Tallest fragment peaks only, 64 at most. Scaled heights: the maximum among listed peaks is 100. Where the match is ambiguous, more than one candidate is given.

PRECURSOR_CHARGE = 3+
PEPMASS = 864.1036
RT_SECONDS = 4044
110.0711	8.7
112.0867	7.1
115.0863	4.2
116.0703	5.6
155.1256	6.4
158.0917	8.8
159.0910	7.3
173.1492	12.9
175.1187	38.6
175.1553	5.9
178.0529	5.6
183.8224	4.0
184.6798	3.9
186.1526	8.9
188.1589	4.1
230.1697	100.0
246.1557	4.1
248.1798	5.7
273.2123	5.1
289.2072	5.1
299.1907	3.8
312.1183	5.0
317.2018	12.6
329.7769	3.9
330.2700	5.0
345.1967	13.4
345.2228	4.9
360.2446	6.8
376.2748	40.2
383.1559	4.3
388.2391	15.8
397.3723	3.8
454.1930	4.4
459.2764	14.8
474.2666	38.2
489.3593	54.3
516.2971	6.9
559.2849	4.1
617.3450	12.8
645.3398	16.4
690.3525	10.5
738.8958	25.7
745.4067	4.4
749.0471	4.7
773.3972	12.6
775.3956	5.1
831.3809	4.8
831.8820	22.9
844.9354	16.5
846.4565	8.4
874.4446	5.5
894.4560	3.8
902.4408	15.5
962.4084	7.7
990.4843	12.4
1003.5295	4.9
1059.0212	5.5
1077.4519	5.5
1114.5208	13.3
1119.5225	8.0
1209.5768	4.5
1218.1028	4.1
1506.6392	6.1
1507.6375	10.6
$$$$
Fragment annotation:
112.0867 → immonium R-NH3
158.0917 → y1-NH3+
175.1187 → y1+
230.1697 → intact tag
246.1557 → y2+
289.2072 → a1+
317.2018 → b1+
345.2228 → y3+
360.2446 → a2+
388.2391 → b2+
459.2764 → b3+
474.2666 → y4+
516.2971 → b4+
617.3450 → a5+
645.3398 → b5+
738.8958 → y12++
745.4067 → a6+
773.3972 → b6+
775.3956 → y7+
844.9354 → y14++
874.4446 → a7+
902.4408 → b7+
990.4843 → y10+
1059.0212 → b17++
1114.5208 → b9+
1119.5225 → y11+
Peptide call: [TMT6plex]-SAAGEQEPDK[TMT6plex]ESGASVDEVAR [0.99]
Modified residues: a TMT 6/10/11-plex tag on the N-terminus and a TMT 6/10/11-plex tag on K10 | Formula: C101[13C]8H178N28[15N]2O42 | Monoisotopic mass: 2589.2924 Da | Precursor mass error: -1.3 ppm | Matched intensity: 56% | Protein match: Methionine aminopeptidase 2 (METAP2, P50579) | Protein's organism: Homo sapiens | Precursor neutral mass: 2589.289 Da | Termini: one end was not made by the enzyme | Residues whose order the peaks leave open: P8-D9, S12-A14, S15-D17

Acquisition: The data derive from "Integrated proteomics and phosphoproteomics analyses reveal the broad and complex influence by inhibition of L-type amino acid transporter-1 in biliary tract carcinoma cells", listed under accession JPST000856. The sample was taken from Homo sapiens. Four biliary tract cancer cell lines were treated with the LAT1-specific inhibitor JPH203 to examine changes in protein expression and phosphorylation signalling. Treated and control samples of each cell line were labelled with tandem mass tags and analysed as whole proteome and as IMAC-enriched phosphoproteome, each labelled set split into several fractions. Recorded for this sample: strain: KKU-055; material: biliary tract cancer cells; extract: whole proteome. Protease for the digest: trypsin. Mass spectrometer used: Q Exactive.